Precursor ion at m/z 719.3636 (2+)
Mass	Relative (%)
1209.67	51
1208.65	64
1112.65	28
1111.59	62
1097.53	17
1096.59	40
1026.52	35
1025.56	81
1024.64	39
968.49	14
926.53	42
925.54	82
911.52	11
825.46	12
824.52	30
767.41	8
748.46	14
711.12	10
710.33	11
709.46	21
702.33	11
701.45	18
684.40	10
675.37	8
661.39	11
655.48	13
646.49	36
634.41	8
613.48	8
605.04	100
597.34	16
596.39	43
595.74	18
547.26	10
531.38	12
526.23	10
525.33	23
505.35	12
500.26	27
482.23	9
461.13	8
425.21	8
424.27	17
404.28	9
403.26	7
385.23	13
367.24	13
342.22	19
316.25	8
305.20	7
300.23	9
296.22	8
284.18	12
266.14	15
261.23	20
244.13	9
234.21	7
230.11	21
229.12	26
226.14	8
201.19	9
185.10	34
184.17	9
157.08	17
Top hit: LDLAGGYNETVASK, secure
Elemental formula: C62H100N16O23
Precursor mass error: -1.4 ppm
Share of listed intensity explained: 27%
Bond coverage: 11 of 13
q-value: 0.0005
Stretches of unproven order: L1-D2, S13-K14
Peaks accounted for:
- a2, 201.19
- b2, 229.12
- y2, 234.21
- y3, 305.20
- b3, 342.22
- a4, 385.23
- y4, 404.28
- y5, 505.35
- y6, 634.41
- y7, 748.46
- y8, 911.52
- y9, 968.49
- y10, 1025.56
- y10 13C, 1026.52
- y11, 1096.59
- y11 13C, 1097.53
- y12, 1209.67

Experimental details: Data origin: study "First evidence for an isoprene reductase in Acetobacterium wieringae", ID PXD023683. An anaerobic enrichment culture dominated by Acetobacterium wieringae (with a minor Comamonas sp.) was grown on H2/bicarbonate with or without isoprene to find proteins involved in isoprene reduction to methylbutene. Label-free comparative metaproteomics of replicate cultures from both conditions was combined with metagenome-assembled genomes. Conditions of this sample: organism: enrichment culture (Acetobacterium wieringae and Comamonas sp.); material: cells; medium: H2/bicarbonate minimal medium; treatment: no isoprene; time: 10 days. Proteolysis: trypsin. The peptide ions were fragmented by HCD; the mass spectrometer was Orbitrap Fusion Lumos. MS2 resolution: low (0.5 m/z tolerance).